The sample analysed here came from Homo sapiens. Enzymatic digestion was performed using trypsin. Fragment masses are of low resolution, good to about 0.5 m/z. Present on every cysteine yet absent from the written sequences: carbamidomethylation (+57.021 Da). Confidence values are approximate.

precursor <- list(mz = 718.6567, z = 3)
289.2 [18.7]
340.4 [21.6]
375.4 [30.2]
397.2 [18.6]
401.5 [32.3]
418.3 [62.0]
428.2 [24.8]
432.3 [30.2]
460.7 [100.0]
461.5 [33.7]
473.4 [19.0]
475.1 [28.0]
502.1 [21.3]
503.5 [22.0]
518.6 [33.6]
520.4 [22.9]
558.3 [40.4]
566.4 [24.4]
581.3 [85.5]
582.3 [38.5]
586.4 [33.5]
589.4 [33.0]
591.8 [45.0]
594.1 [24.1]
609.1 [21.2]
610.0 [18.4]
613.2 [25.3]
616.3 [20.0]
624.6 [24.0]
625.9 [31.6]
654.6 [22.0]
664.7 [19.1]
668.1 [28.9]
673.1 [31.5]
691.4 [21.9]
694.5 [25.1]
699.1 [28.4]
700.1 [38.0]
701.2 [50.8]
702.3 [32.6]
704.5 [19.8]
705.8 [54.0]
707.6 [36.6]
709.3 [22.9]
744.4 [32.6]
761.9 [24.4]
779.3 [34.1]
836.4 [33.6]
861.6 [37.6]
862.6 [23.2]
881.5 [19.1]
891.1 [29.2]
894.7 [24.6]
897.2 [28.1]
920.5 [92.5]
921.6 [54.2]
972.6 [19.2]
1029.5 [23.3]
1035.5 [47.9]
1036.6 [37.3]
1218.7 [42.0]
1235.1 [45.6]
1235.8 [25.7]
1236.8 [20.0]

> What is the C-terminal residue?
Arginine, symbol R.

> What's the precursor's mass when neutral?
2152.948 Da, the result of (m/z minus 1.00728) times 3.

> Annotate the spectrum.
289.2 -> y3; 418.3 -> y4; 581.3 -> y5; 694.5 -> y6; 920.5 -> y8; 1035.5 -> y9; 591.8 -> y10++; 705.8 -> y13++; 432.3 -> b4; 616.3 -> b6; 744.4 -> b7; 881.5 -> y17-H2O++; 582.3 -> y5 isotope; 921.6 -> y8 isotope; 1036.6 -> y9 isotope

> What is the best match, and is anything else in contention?
TCIGPSQGNGFDPELYEGGR, very strong, 99%

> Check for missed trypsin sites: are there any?
Zero missed sites.

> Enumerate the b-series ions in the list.
b4, b6 and b7.

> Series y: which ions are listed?
y3, y4, y5, y6, y8, y9, y10 and y13.